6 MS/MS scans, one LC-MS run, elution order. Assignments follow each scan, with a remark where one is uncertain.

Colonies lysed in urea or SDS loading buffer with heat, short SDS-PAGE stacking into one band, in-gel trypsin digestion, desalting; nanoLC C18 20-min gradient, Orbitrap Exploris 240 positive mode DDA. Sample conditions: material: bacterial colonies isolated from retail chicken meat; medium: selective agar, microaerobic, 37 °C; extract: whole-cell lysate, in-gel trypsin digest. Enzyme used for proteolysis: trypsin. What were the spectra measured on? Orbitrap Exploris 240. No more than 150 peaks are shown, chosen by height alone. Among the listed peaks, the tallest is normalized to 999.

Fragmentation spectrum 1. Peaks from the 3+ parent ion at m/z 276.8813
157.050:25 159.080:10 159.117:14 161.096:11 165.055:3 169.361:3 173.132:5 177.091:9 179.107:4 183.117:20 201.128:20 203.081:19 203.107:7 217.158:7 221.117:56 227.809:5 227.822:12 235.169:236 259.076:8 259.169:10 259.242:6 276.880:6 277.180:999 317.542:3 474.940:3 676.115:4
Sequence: no confident match

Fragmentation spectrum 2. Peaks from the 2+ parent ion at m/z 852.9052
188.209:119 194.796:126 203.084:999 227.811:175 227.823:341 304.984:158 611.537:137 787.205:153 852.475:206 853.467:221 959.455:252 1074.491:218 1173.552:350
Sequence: DTTTIVDGAGADDAVAGR
Chance of being right: 0.60
Competing matches: none in contention
Ion assignments:
959.455	y11
1074.491	y12
1173.552	y13

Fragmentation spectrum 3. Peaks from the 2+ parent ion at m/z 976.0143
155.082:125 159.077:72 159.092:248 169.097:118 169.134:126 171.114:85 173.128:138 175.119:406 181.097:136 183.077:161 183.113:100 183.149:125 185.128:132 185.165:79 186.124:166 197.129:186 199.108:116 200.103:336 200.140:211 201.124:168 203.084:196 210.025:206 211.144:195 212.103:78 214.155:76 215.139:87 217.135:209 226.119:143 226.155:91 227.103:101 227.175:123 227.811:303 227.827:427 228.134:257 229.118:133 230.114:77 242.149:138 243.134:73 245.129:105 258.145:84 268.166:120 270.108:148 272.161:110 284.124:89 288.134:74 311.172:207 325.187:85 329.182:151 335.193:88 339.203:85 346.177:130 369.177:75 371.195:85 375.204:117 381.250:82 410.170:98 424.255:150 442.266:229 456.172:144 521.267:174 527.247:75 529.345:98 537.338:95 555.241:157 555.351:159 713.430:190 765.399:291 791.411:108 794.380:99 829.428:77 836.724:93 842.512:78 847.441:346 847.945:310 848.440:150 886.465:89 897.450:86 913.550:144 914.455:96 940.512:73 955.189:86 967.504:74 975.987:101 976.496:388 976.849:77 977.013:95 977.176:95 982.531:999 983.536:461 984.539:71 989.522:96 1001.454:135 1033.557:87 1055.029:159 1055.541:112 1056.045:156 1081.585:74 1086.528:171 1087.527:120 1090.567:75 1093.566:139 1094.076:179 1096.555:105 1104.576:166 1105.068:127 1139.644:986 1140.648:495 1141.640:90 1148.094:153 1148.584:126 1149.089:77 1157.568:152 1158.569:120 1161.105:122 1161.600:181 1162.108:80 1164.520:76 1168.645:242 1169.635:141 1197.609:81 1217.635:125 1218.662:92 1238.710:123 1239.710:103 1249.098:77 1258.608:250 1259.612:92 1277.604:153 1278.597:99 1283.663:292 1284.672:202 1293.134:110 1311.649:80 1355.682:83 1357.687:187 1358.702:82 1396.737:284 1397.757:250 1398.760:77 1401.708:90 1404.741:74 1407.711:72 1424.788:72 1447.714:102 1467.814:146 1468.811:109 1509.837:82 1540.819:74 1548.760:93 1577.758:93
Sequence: SGLPGDGEVPAEVVDLLAGR
Chance of being right: 0.70
Competing matches: none in contention
Ion assignments:
175.119	y1
258.145	b3
527.247	b6
529.345	y5
842.512	y8
847.441	y17^2
847.945	y17^2 13C
848.440	y17^2 13C2
967.504	prec-NH3^2
1139.644	y11
1140.648	y11 13C
1238.710	y12
1239.710	y12 13C

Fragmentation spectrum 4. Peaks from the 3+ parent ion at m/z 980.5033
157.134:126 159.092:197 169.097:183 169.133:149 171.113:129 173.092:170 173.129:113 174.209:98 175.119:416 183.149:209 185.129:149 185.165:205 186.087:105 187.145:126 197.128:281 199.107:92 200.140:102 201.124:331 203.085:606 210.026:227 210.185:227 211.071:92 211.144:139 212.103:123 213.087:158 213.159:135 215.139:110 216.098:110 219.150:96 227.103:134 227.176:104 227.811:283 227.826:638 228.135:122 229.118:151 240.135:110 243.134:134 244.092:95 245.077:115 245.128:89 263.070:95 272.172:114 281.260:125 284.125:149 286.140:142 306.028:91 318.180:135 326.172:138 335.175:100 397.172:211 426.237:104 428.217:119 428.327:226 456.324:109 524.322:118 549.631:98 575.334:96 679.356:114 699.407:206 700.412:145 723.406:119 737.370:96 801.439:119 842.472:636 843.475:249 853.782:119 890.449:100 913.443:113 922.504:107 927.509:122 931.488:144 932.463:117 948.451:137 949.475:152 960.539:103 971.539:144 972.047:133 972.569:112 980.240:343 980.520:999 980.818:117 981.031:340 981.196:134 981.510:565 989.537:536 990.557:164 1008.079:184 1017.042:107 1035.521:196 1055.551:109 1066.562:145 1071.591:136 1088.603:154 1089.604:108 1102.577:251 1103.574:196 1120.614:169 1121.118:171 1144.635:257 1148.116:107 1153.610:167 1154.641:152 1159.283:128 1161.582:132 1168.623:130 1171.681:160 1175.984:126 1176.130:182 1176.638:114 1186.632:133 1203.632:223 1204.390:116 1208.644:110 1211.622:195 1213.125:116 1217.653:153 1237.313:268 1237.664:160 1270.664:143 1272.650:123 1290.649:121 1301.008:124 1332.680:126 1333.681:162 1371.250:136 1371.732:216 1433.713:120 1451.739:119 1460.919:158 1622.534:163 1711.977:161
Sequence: VAFLLQGVENMYEIDEVFPVIAEASR
Chance of being right: 0.90
Competing matches: none in contention
PTMs: none | Calculated monoisotopic mass: 2938.4786 Da | Bonds covered: 9 of 25 | Order not shown by the fragments: V1-A2, L4-N10, M11-I14, P19-S25
Ion assignments:
171.113	b2
175.119	y1
245.128	y2-NH3
318.180	b3
842.472	y8
843.475	y8 13C
971.539	y9-H2O
989.537	y9
1071.591	b10
1088.603	y10
1089.604	y10 13C
1217.653	y11
1332.680	y12
1333.681	y12 13C

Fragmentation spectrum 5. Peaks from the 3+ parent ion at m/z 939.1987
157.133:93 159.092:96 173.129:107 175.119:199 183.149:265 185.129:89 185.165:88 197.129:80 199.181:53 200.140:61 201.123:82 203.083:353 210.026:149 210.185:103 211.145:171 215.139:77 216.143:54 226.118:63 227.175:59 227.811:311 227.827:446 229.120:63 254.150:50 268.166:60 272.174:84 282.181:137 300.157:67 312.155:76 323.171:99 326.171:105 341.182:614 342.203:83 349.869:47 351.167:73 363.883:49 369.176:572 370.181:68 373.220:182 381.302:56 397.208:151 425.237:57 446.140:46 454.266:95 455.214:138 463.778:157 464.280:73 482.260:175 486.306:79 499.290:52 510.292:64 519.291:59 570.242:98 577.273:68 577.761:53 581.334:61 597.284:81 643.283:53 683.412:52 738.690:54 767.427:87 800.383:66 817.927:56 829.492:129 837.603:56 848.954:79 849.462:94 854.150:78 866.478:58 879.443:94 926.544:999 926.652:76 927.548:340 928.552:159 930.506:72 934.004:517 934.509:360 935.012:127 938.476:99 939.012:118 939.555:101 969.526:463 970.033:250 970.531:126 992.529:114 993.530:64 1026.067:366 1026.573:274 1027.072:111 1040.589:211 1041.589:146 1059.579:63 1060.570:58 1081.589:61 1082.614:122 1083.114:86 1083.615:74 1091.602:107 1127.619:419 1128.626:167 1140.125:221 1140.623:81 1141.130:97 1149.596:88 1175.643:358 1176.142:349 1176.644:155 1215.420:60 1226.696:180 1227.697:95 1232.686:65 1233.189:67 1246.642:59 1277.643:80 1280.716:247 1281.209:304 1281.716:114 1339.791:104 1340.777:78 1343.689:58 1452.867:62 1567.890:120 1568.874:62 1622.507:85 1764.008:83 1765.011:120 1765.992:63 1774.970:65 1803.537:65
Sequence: VGVPIADLLAGIYGSYGVLAALLERER
Chance of being right: 0.90
Competing matches: none in contention
PTMs: none | Calculated monoisotopic mass: 2814.5644 Da | Bonds covered: 10 of 26 | Order not shown by the fragments: V1-V3, P4-I5, G11-I12, G14-E26
Ion assignments:
175.119	y1
767.427	y14^2
848.954	y15^2
849.462	y15^2 13C
934.004	y17^2
934.509	y17^2 13C
935.012	y17^2 13C2
969.526	y18^2
970.033	y18^2 13C
970.531	y18^2 13C2
1026.067	y19^2
1026.573	y19^2 13C
1027.072	y19^2 13C2
1082.614	y20^2
1083.114	y20^2 13C
1083.615	y20^2 13C2
1140.125	y21^2
1140.623	y21^2 13C
1141.130	y21^2 13C2
1175.643	y22^2
1176.142	y22^2 13C
1176.644	y22^2 13C2
1280.716	y24^2
1281.209	y24^2 13C
1281.716	y24^2 13C2

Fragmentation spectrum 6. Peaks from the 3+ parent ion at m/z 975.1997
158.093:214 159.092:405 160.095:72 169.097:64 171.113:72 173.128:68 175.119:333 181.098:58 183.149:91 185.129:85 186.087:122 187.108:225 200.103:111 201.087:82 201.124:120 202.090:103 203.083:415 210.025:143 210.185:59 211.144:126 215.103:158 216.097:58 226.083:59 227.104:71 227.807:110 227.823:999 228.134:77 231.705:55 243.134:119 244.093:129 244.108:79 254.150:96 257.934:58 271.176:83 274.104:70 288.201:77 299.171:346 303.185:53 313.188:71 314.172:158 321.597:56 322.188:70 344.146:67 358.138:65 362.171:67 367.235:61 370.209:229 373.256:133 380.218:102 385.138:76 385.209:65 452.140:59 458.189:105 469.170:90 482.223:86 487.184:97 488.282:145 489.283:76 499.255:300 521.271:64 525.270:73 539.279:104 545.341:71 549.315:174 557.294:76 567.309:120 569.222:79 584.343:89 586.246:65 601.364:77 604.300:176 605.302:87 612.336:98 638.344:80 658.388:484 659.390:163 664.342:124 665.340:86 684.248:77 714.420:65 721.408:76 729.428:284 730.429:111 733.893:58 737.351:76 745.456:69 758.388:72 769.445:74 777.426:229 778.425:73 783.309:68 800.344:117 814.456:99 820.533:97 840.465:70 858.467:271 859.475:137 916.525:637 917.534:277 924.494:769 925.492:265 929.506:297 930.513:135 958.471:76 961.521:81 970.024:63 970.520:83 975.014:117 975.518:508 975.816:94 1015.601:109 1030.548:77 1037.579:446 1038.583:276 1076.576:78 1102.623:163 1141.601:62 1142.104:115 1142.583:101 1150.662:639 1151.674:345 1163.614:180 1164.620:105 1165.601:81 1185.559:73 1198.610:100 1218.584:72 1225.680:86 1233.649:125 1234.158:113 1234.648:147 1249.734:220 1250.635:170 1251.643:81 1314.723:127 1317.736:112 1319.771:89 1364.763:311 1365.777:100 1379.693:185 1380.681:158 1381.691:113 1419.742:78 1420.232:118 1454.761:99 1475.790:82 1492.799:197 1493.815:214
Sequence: DLAGTVVLVGVPTPEMELSVPLLDVFGR
Chance of being right: 0.80
Competing matches: none in contention
Ion assignments:
158.093	y1-NH3
175.119	y1
201.124	a2
539.279	b6-H2O
557.294	b6
638.344	b7-H2O
769.445	b8
916.525	y8
917.534	y8 13C
1015.601	y9
1102.623	y10
1319.771	b14
1475.790	y13
Likely interfering peptide: DVENQDVLLFIDNIFR/2 at m/z 975.50, with b2 215.103, y2 322.188, b3 344.146, b4 458.189, y4 549.315, b5 586.246, y5 664.342, y6 777.426, b7 800.344, y7 924.494, y8 1037.579, y9 1150.662, y10 1249.734, y11 1364.763